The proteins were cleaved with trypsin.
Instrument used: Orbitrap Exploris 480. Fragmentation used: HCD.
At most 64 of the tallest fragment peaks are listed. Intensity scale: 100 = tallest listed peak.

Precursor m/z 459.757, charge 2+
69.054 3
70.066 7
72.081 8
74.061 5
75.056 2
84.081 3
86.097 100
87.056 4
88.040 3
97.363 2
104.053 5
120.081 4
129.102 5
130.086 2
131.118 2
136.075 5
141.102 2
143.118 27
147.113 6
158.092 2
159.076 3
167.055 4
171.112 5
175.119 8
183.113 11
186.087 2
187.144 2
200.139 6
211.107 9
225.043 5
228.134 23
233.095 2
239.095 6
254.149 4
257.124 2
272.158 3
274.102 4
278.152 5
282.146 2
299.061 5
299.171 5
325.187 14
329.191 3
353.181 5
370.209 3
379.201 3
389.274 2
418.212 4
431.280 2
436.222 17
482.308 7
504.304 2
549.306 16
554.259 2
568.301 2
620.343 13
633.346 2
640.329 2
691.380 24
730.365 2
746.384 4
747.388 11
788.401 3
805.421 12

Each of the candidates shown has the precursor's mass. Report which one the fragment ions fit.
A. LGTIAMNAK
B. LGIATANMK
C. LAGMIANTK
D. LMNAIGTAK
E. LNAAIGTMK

Choice E, LNAAIGTMK. Matching the b and y ions to the spectrum gives 4 for A, 4 for B, 2 for C, 2 for D and 11 for E.

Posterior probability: 0.99
Matched peaks:
74.061 → imm(T)
84.081 → imm(K-NH3)
86.097 → imm(L/I)
87.056 → imm(N)
104.053 → imm(M)
129.102 → y1-H2O
130.086 → y1-NH3
143.118 → IG-CO internal
147.113 → y1
158.092 → NA-CO internal
159.076 → GT internal
171.112 → IG internal
186.087 → NA internal
200.139 → a2
211.107 → b2-NH3
228.134 → b2
233.095 → TM internal
254.149 → IGT-H2O internal
257.124 → NAA internal
272.158 → IGT internal
278.152 → y2
282.146 → b3-NH3
299.171 → b3
353.181 → b4-NH3
370.209 → b4
379.201 → y3
418.212 → y4-H2O
436.222 → y4
549.306 → y5
620.343 → y6
691.380 → y7
788.401 → y8-NH3
805.421 → y8